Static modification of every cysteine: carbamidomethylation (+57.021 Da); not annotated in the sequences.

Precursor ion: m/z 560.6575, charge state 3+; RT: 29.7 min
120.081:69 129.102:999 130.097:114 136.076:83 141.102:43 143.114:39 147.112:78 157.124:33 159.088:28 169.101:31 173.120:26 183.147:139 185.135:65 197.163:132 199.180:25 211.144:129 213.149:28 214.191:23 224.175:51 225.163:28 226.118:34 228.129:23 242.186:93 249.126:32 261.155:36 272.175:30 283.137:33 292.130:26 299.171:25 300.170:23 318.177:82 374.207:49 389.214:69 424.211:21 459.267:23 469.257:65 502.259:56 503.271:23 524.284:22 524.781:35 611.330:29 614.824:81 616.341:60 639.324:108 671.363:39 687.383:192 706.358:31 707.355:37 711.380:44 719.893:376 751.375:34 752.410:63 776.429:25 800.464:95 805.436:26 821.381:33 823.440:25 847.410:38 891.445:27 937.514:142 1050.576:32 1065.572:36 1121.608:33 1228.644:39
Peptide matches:
- KIPLYQHIANIAGNK (toss-up)
- KIPLYQHIANLAGNK (toss-up)
These differ only by I and L, which have the same mass.
Precursor neutral mass: 1678.951 Da
Fragment matches (first sequence):
120.081 69 ?
129.102 999 y1-H2O
130.097 114 ?
136.076 83 Imm-Y
141.102 43 ?
143.114 39 ?
147.112 78 y1
157.124 33 ?
159.088 28 ?
169.101 31 ?
173.120 26 ?
183.147 139 ?
185.135 65 ?
197.163 132 ?
199.180 25 ?
211.144 129 ?
213.149 28 ?
214.191 23 a2
224.175 51 b2-H2O
225.163 28 b2-NH3
226.118 34 ?
228.129 23 ?
242.186 93 b2
249.126 32 ?
261.155 36 y2
272.175 30 ?
283.137 33 ?
292.130 26 ?
299.171 25 internal IAN
300.170 23 ?
318.177 82 y3
374.207 49 internal PLY
389.214 69 y4
424.211 21 ?
459.267 23 ?
469.257 65 y9²⁺
502.259 56 ?
503.271 23 ?
524.284 22 ?
524.781 35 y10-NH3²⁺
611.330 29 ?
614.824 81 y11²⁺
616.341 60 y6
639.324 108 internal PLYQH
671.363 39 y12²⁺
687.383 192 y7
706.358 31 ?
707.355 37 ?
711.380 44 y13-NH3²⁺
719.893 376 y13²⁺
751.375 34 ?
752.410 63 internal PLYQHI
776.429 25 y14²⁺
800.464 95 y8
805.436 26 ?
821.381 33 ?
823.440 25 ?
847.410 38 ?
891.445 27 ?
937.514 142 y9
1050.576 32 ?
1065.572 36 y10
1121.608 33 ?
1228.644 39 y11

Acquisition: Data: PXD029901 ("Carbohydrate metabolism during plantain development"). The analysed material came from Musa AAB Group. Experimental condition: material: fruit pulp; extract: phenol extraction, ammonium acetate precipitation, tryptic digest. The peptides result from digestion with trypsin. What were the spectra measured on? Q Exactive.